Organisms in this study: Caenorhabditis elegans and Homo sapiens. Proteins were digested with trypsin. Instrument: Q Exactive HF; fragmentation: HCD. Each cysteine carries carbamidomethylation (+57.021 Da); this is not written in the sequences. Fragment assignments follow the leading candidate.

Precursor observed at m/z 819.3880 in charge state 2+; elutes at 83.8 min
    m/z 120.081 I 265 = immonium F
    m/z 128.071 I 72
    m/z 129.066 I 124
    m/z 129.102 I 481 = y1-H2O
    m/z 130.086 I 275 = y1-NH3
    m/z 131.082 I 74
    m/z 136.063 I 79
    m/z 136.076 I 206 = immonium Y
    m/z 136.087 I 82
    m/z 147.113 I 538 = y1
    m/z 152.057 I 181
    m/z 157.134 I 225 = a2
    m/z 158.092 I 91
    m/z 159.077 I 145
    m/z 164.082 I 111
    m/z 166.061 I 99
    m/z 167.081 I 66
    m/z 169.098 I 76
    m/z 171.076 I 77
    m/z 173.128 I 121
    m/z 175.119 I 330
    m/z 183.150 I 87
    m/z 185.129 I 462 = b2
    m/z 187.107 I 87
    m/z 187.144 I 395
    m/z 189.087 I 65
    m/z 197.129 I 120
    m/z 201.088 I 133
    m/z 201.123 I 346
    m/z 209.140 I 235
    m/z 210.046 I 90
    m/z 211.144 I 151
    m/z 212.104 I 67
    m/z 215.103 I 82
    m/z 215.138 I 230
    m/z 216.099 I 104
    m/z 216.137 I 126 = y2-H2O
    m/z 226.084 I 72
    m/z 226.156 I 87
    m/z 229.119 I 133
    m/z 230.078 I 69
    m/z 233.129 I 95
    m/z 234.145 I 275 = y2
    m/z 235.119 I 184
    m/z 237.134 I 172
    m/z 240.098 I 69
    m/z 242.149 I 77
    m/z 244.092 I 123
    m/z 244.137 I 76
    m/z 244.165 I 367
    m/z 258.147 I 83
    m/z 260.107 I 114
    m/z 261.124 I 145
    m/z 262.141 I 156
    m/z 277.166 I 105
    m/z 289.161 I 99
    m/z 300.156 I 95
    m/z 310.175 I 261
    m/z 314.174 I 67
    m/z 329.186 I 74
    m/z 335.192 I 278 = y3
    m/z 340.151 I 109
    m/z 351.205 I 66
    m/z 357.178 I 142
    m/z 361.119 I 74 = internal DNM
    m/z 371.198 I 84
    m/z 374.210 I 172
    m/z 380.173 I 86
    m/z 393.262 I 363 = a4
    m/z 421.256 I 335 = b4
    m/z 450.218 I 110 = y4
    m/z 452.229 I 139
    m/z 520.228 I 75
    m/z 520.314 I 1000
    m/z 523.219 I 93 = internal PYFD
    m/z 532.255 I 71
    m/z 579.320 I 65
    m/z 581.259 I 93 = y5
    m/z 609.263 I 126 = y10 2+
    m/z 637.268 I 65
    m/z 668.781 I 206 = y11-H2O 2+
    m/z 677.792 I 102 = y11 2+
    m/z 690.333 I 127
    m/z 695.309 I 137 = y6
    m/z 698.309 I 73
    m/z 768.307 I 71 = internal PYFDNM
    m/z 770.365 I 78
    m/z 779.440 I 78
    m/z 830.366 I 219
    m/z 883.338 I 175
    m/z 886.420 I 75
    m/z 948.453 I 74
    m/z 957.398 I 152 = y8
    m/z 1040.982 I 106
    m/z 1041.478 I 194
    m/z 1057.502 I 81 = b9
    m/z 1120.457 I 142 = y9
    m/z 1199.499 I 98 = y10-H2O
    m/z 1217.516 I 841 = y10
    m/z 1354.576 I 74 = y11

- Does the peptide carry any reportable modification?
  Modifications to report: none.

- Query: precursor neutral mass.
  That works out to 1636.761 Da: (m/z − 1.00728) × 2.

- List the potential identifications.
  ALVHPYFDNMDTSK (confidence 0.99)

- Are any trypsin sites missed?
  None present.

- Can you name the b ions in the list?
  b2, b4 and b9.